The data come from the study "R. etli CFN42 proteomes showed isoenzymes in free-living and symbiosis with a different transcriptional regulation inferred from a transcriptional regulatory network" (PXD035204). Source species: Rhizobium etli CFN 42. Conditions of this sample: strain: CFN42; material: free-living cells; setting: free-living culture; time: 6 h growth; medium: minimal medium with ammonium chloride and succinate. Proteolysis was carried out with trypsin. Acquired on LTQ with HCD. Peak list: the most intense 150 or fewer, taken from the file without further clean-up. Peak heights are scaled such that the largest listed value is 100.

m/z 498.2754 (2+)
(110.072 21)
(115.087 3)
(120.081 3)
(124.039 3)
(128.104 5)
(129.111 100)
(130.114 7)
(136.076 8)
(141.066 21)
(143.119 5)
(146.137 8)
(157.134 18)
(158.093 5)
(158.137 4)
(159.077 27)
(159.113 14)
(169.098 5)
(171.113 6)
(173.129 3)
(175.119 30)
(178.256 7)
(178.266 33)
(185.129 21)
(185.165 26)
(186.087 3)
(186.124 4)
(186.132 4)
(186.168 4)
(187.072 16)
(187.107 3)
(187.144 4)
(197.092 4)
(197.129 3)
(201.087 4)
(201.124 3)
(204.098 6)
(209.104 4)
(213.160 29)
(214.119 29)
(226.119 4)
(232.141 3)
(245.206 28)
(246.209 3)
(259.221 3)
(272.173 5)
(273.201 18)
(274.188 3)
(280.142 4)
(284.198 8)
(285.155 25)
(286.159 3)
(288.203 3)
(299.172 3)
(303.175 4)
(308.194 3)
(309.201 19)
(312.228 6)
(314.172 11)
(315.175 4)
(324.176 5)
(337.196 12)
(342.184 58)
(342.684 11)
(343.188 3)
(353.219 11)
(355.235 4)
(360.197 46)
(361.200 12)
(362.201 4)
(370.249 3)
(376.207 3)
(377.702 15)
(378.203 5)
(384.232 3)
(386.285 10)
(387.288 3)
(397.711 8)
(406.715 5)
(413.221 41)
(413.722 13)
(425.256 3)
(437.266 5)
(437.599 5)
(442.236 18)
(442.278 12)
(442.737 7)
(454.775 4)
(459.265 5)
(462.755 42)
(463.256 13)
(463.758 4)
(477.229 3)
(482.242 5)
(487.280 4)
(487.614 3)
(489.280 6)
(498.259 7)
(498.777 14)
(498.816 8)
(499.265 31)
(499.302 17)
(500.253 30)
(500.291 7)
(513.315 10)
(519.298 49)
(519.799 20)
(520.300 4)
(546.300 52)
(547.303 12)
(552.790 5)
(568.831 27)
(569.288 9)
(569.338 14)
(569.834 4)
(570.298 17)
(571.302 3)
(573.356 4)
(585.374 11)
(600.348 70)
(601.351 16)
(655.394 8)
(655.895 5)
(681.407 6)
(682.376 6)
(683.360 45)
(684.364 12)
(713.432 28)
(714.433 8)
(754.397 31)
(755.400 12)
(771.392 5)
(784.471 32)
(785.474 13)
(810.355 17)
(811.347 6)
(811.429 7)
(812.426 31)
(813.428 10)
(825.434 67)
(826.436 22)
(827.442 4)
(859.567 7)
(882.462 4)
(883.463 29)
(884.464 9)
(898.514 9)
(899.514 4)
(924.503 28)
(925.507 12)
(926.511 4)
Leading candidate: IAELAHWR
ID confidence: good, 90%
Elemental formula: C46H70N14O11
Calculated mass: 994.5348 Da
Measured neutral mass: 994.536 Da
Order taken from the database: A5-W7
Ion assignments:
  175.119 y1
  569.288 y4
  285.155 y4++
  682.376 y5
  811.429 y6
  882.462 y7
  185.129 b2
  314.172 b3
  158.093 y1-NH3
  343.188 y2-H2O
  157.134 a2
  489.280 parent-H2O++
  110.072 Imm-H
  158.137 a2 isotope
  315.175 b3 isotope